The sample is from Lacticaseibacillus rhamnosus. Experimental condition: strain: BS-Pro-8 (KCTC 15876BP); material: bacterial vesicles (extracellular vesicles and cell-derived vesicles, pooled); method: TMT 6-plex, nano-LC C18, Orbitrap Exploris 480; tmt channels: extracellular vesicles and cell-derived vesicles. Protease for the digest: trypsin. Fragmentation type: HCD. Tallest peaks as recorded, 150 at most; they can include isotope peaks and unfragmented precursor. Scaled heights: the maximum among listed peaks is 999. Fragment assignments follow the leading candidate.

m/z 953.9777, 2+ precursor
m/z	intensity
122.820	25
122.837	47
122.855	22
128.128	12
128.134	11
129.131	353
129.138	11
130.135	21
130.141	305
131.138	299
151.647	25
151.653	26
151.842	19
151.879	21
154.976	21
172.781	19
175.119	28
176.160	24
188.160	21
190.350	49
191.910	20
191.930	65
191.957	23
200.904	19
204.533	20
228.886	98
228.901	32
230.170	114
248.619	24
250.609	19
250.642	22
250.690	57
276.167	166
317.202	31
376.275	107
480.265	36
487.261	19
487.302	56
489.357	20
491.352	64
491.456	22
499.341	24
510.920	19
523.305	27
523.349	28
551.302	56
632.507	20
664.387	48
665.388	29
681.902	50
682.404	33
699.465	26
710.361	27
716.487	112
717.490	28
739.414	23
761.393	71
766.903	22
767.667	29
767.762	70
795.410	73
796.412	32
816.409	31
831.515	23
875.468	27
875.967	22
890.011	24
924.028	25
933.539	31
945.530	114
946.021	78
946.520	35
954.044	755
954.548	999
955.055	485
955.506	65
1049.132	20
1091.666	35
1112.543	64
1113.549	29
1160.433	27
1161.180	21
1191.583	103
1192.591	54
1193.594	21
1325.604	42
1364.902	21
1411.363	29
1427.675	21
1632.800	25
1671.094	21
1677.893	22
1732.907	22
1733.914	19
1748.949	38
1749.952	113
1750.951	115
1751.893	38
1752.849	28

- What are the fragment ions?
  128.128 (reporter ion) | 128.134 (reporter ion) | 129.131 (reporter ion) | 129.138 (reporter ion) | 130.135 (reporter ion) | 130.141 (reporter ion) | 131.138 (reporter ion) | 175.119 (y1) | 230.170 (intact tag) | 276.167 (y2) | 317.202 (b1) | 480.265 (b2) | 523.305 (a3) | 551.302 (b3) | 664.387 (b4) | 665.388 (b4 isotope) | 1112.543 (b8) | 1113.549 (b8 isotope) | 1427.675 (y13)

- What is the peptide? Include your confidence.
  (+229.16)-SYAIMTTDYGAIDTR, 99%

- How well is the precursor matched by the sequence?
  The calculated value is m/z 953.9745, and the resulting error is +3.3 ppm.

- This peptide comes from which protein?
  Insulinase family protein (HWN39_03580, A0A7Y7UIN3), residues 35 to 49 (other genes whose proteins hold it: 3).

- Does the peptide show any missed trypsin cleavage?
  No, none.

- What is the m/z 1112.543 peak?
  Ion b8 is the peak at m/z 1112.543: the first 8 residues (SYAIMTTD), charge 1+.